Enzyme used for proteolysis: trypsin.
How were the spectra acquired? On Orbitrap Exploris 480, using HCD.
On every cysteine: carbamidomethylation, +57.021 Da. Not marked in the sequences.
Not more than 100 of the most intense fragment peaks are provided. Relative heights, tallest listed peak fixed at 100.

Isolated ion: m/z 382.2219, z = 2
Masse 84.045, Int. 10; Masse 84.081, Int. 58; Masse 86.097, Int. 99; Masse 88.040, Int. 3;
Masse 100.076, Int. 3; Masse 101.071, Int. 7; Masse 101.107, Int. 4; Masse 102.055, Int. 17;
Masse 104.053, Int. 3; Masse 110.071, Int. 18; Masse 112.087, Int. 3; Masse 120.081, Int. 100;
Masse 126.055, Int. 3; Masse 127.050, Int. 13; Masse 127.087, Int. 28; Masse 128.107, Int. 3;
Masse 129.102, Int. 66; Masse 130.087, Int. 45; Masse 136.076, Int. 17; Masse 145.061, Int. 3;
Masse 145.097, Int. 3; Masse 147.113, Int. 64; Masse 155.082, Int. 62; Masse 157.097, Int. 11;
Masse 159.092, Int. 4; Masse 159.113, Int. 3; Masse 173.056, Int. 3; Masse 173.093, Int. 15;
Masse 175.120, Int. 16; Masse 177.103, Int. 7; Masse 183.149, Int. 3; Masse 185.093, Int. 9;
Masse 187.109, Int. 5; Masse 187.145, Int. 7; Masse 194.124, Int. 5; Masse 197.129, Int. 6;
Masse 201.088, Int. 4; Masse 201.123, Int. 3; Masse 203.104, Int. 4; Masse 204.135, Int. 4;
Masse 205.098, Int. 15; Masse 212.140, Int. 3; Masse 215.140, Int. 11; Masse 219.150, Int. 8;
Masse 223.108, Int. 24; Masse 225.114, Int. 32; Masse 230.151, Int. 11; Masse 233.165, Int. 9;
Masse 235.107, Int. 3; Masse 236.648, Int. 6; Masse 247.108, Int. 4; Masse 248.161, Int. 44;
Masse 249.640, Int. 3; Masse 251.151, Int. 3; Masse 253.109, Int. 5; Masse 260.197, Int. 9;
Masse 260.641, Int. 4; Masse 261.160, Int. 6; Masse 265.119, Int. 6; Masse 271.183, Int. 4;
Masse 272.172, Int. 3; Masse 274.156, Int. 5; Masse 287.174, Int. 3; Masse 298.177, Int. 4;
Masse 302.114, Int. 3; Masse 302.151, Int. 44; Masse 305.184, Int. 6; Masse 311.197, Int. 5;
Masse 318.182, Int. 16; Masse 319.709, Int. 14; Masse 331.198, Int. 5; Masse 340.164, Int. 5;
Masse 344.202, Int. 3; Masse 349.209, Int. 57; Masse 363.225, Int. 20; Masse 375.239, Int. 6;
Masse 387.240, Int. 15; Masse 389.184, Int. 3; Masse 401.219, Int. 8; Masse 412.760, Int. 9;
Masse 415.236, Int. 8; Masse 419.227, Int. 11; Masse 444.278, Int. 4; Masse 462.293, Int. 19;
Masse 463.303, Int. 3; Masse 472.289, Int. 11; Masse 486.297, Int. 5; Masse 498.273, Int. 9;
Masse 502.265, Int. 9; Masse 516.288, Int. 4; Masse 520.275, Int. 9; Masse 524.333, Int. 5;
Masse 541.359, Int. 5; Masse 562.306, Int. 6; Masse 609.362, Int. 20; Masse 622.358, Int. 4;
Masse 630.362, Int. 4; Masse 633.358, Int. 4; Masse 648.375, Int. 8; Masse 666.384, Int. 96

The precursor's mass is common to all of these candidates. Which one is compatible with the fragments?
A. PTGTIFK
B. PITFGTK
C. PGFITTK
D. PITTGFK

C
A count of matched b and y ions gives 2 for A, 5 for B, 11 for C and 2 for D.

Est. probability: 0.99
Fragment assignments:
84.081	immonium K-NH3
86.097	immonium L/I
101.107	immonium K
120.081	immonium F
127.087	a2
129.102	y1-H2O
130.087	y1-NH3
147.113	y1
155.082	b2
177.103	GF-CO internal
185.093	TT-H2O internal
187.145	IT-CO internal
197.129	IT-H2O internal
203.104	TT internal
205.098	GF internal
215.140	IT internal
230.151	y2-H2O
233.165	FI-CO internal
248.161	y2
261.160	FI internal
274.156	a3
302.151	b3
305.184	y5(2+)
318.182	GFI internal
331.198	y3-H2O
349.209	y3
387.240	a4
415.236	b4
419.227	GFIT internal
444.278	y4-H2O
462.293	y4
498.273	b5-H2O
516.288	b5
609.362	y5
648.375	y6-H2O
666.384	y6